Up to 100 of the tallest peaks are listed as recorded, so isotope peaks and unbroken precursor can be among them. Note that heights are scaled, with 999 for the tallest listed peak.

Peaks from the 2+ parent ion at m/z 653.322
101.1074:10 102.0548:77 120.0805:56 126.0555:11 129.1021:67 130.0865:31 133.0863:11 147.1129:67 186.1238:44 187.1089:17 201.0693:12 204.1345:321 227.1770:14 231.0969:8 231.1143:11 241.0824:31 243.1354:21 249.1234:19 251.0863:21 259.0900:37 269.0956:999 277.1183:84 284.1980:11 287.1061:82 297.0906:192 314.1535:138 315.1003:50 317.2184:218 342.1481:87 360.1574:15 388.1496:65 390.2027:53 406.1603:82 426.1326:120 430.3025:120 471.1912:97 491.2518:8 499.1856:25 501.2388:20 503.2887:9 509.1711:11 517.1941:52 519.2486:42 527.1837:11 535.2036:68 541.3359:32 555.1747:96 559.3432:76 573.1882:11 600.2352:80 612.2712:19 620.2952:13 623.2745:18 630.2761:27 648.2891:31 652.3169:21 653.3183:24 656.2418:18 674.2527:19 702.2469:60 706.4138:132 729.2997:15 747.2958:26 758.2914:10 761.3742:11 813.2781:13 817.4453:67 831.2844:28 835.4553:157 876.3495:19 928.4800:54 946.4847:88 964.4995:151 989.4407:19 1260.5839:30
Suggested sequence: C[+125.0477]LEEFELLGK
How sure: strong, 90%
Ion assignments:
147.1129: y1
204.1345: y2
317.2184: y3
430.3025: y4
559.3432: y5
706.4138: y6
835.4553: y7
964.4995: y8
342.1481: b2
471.1912: b3
600.2352: b4
747.2958: b5
876.3495: b6
129.1021: y1-18
130.0865: y1-17
186.1238: y2-18
187.1089: y2-17
541.3359: y5-18
817.4453: y7-18
946.4847: y8-18
201.0693: a1
314.1535: a2
227.1770: int. LL
243.1354: int. LE
249.1234: int. EF-28
277.1183: int. EF
284.1980: int. LLG
388.1496: int. EEF-18
390.2027: int. FEL
406.1603: int. EEF
503.2887: int. FELL
519.2486: int. LEEF
535.2036: int. EEFE
101.1074: imm K
102.0548: imm E
120.0805: imm F

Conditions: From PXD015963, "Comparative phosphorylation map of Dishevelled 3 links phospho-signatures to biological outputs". Origin (species): Homo sapiens. The sample: strain: HEK293T; material: cells, anti-FLAG immunoprecipitate (DVL3 gel band); genotype: FLAG-DVL3 overexpression; treatment: RIPK4 co-expression; extract: unenriched digest. Protease: trypsin. Measured on LTQ Orbitrap Elite (HCD).